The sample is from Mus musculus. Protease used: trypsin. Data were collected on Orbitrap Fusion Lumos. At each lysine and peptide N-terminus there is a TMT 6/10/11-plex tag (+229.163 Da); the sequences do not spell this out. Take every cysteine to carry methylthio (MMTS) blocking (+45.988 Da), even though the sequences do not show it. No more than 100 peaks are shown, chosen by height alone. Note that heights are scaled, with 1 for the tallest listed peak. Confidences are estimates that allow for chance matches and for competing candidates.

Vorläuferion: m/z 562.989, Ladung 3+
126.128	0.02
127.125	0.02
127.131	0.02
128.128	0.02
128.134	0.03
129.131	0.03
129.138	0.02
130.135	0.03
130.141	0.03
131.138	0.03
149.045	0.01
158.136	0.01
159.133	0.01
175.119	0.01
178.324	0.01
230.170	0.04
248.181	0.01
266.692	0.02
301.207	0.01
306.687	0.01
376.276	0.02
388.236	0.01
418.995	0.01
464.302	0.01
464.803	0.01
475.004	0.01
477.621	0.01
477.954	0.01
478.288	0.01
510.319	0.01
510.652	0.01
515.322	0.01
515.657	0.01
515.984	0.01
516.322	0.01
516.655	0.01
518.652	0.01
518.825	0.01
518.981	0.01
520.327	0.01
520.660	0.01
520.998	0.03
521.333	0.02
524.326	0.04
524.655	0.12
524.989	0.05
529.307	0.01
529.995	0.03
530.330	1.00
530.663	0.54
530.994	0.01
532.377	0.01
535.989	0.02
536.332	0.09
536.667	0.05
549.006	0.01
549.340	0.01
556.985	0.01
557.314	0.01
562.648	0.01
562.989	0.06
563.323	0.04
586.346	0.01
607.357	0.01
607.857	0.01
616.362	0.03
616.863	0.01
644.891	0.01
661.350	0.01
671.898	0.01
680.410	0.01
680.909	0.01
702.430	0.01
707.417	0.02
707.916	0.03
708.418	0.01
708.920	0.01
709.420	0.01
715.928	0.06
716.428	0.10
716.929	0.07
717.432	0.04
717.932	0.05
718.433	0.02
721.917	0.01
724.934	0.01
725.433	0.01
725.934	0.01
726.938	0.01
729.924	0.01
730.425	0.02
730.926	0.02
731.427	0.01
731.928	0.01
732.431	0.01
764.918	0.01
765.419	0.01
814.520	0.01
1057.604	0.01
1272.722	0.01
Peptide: ASKS[Phospho]QDRK (favoured); or AS[Phospho]KSQDRK (outside chance)
Source protein: Scaffold attachment factor B1 (Safb, D3YXK2); Position in protein: 608-615; Species: Mus musculus; Precursor neutral mass: 1685.945 Da
Identified fragments (top candidate): 126.128: reporter, 127.125: reporter, 127.131: reporter, 128.128: reporter, 128.134: reporter, 129.131: reporter, 129.138: reporter, 130.135: reporter, 130.141: reporter, 131.138: reporter, 230.170: intact tag, 266.692: y2(2+), 301.207: b1, 376.276: y1, 388.236: b2, 529.307: b6-H3PO4(2+), 530.330: p-H3PO4(3+), 530.663: p-H3PO4(3+) isotope, 530.994: p-H3PO4(3+) 2nd isotope, 532.377: y2, 556.985: p-H2O(3+), 557.314: p-H2O(3+) isotope, 562.989: p(3+), 563.323: p(3+) isotope, 607.357: b7-H3PO4(2+), 607.857: b7-H3PO4(2+) isotope, 644.891: y7-H3PO4(2+), 814.520: b4-H3PO4, 1057.604: b6-H3PO4